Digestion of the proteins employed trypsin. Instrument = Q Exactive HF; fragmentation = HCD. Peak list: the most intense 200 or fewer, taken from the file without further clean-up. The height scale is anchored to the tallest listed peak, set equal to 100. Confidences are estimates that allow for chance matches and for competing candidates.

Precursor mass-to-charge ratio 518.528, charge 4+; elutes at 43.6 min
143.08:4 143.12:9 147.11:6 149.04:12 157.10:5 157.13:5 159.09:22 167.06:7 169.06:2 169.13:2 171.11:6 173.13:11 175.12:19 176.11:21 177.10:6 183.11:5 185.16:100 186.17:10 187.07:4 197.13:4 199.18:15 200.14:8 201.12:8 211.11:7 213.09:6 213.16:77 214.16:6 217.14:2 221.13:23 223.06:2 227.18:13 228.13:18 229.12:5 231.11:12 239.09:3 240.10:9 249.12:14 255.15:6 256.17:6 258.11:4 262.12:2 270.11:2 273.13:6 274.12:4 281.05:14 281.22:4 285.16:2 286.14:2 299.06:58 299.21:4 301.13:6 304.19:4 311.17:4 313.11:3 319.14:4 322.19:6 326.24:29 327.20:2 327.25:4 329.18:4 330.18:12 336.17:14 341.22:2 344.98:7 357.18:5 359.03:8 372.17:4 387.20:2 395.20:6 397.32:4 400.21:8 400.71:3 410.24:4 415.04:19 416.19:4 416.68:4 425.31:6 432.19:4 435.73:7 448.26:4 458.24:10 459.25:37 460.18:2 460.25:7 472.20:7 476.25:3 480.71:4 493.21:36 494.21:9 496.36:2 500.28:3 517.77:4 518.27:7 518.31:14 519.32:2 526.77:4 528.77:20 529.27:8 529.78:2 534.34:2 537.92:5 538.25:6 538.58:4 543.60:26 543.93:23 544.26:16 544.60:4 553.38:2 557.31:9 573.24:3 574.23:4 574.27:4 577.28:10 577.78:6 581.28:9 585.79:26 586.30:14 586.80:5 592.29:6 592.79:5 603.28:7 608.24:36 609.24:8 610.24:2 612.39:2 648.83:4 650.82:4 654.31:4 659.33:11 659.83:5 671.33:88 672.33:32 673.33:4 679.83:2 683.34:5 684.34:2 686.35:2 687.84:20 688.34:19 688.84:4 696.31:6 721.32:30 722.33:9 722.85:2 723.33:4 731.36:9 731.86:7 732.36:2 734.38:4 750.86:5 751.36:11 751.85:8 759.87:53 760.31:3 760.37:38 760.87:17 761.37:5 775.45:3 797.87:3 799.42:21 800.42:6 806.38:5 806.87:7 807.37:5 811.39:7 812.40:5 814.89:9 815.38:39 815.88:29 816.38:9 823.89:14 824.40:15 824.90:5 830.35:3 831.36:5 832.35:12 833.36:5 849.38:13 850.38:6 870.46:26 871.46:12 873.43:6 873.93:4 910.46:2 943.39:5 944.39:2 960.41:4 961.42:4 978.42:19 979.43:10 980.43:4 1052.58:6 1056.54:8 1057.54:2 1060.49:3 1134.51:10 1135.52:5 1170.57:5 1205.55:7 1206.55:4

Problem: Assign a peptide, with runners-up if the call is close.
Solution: VLLVQGSGFNWAKPDHFR - confident, 99%

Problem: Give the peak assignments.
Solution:
y1	175.12
y2	322.19
y3	459.25
y4	574.27
y5	671.33
y5++	336.17
y6	799.42
y6++	400.21
y7	870.46
y7++	435.73
y8	1056.54
y8++	528.77
y9	1170.57
y9++	585.79
y10++	659.33
y11++	687.84
y12++	731.36
y13++	759.87
y14++	823.89
y15++	873.43
b2	213.16
b3	326.24
b4	425.31
y5-NH3	654.31
y9-NH3++	577.28
y10-NH3++	650.82
y12-NH3++	722.85
y13-H2O++	750.86
y13-NH3++	751.36
y14-H2O++	814.89
y14-NH3++	815.38
a2	185.16
a4	397.32
int. LL-CO	199.18
int. AK	200.14
int. PD	213.09
int. LL	227.18
int. VQ	228.13
int. FN	262.12
int. NW-CO	273.13
int. VQG	285.16
int. NW	301.13
int. GFN	319.14
int. LVQ	341.22
int. NWA	372.17
imm W	159.09
a2 iso1	186.17
b2 iso1	214.16
b3 iso1	327.25
y6++ iso1	400.71
y3 iso1	460.25
y8++ iso1	529.27
y8++ iso2	529.78
y9-NH3++ iso1	577.78
y9++ iso1	586.30
y9++ iso2	586.80
y10++ iso1	659.83
y5 iso1	672.33
y5 iso2	673.33
y11++ iso1	688.34
y11++ iso2	688.84
y12++ iso1	731.86
y12++ iso2	732.36
y13-NH3++ iso1	751.85
y13++ iso1	760.37
y13++ iso2	760.87
y13++ iso3	761.37
y6 iso1	800.42
y14-NH3++ iso1	815.88
y14-NH3++ iso2	816.38
y14++ iso1	824.40
y14++ iso2	824.90
y7 iso1	871.46
y15++ iso1	873.93
Probably co-isolated: AALIMAAVQGQWHR (3+, m/z 517.95): b2 143.08, b3 256.17, y5 683.34, y6 811.39, y7 910.46